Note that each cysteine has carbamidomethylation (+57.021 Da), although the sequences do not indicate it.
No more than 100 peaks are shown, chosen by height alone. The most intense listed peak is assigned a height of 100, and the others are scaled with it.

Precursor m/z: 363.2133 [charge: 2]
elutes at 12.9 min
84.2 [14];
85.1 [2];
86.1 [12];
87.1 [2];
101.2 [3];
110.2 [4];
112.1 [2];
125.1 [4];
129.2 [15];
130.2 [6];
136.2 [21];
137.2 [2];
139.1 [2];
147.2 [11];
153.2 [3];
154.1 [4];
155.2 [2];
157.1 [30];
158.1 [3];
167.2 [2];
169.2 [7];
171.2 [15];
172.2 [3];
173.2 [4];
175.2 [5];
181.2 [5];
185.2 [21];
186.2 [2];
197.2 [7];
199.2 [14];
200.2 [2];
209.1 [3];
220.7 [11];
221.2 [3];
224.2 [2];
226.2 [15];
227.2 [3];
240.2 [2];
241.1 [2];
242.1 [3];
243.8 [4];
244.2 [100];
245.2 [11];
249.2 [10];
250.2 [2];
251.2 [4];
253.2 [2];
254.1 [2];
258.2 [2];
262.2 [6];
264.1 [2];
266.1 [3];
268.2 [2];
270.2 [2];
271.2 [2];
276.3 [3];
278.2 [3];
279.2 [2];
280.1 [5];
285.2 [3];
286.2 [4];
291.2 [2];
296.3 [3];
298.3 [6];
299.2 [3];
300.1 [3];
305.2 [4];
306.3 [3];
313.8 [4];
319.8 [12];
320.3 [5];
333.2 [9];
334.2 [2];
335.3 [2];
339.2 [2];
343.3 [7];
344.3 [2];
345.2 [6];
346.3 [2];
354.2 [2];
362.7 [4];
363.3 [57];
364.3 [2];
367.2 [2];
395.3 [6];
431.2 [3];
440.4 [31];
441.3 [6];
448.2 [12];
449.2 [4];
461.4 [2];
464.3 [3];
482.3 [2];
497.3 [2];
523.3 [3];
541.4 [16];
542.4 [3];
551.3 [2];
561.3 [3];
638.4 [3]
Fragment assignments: 129.2 (y1-H2O) | 147.2 (y1) | 157.1 (a2) | 167.2 (b2-H2O) | 185.2 (b2) | 220.7 (y4^2) | 226.2 (y2-H2O) | 244.2 (y2) | 268.2 (b3-H2O) | 286.2 (b3) | 319.8 (y6^2) | 343.3 (y3) | 440.4 (y4) | 441.3 (y4 iso1) | 464.3 (b5-H2O) | 482.3 (b5) | 523.3 (y5-H2O) | 541.4 (y5) | 542.4 (y5 iso1) | 638.4 (y6)
Best match: SPTPVPK, almost certain
Modifications: none
Molecular formula: C33H56N8O10
Monoisotopic mass: 724.4119 Da
Explained intensity: 43%
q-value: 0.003
Protein's organism: Mus musculus
Neutral mass: 724.412 Da

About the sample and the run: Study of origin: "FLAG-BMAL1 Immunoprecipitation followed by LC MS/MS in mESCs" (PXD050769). The sample originates from Mus musculus. The sample: strain: embryonic stem cells; material: nuclear extract; genotype: FLAG-BMAL1 expressing; treatment: anti-FLAG immunoprecipitation; extract: anti-FLAG pull-down, on-bead tryptic digest. The sample was digested using trypsin. MS/MS on LTQ Orbitrap, fragmentation by HCD. MS2 resolution: low (0.5 m/z tolerance).